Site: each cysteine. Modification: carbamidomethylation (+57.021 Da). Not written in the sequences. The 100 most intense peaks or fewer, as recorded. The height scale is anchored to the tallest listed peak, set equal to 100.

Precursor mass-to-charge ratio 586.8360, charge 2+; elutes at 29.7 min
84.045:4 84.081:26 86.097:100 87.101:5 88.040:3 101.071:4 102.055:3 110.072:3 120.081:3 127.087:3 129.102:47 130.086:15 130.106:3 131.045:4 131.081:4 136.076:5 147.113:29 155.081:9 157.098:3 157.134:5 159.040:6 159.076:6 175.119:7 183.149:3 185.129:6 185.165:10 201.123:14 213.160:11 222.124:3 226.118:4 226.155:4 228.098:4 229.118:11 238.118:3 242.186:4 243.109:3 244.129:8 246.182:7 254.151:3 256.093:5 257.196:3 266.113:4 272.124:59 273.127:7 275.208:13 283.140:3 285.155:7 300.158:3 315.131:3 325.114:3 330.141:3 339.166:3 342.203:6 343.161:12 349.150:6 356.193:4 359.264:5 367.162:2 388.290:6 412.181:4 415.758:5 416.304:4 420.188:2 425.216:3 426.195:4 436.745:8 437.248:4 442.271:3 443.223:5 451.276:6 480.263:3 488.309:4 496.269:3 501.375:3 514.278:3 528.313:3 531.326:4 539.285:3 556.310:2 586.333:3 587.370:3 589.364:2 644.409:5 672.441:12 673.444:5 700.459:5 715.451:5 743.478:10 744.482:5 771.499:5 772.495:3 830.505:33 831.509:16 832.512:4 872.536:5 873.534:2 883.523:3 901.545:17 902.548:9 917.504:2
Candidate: (carb)-DLASAGNLLKK
Estimated confidence: very strong, 99%
Mods: carbamylation on the N-terminus
Molecular formula: C50H89N15O17
Theoretical neutral mass: 1171.6561 Da
Precursor mass error: +1.2 ppm
Share of listed intensity explained: 66%
Bond coverage: 9 of 10
Taxon: Homo sapiens
Precursor neutral mass: 1171.657 Da
Residues whose order the peaks leave open: G6-N7
Peak assignments:
y1: 147.113
y2: 275.208
y3: 388.290
y4: 501.375
y6: 672.441
y7: 743.478
y8: 830.505
y8++: 415.758
y9: 901.545
y9++: 451.276
b1: 159.040
b2: 272.124
b3: 343.161
y1-H2O: 129.102
y1-NH3: 130.086
y2-H2O: 257.196
y9-H2O++: 442.271
b4-H2O: 412.181
a1: 131.045
a2: 244.129
int AS-CO: 131.081
int LA-CO: 157.134
int AS: 159.076
int LA: 185.129
int LK: 242.186
int AGN: 243.109
int GNL: 285.155
int SAGN: 330.141
int AGNL: 356.193
immonium K-NH3: 84.081
immonium L/I: 86.097
immonium D: 88.040
immonium L/I iso1: 87.101
y1-H2O iso1: 130.106
b2 iso1: 273.127
y6 iso1: 673.444
y7 iso1: 744.482
y8 iso1: 831.509
y8 iso2: 832.512
y9 iso1: 902.548

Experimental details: The sample is from Homo sapiens. Recorded for this sample: material: lung tissue; clinical group: adjacent non-tumor lung; method: label-free LC-MS/MS, Q Exactive, basic reversed-phase fractionation; fraction: bRPLC fraction 07. Peptides were produced with trypsin as the protease. Precursors were fragmented using HCD.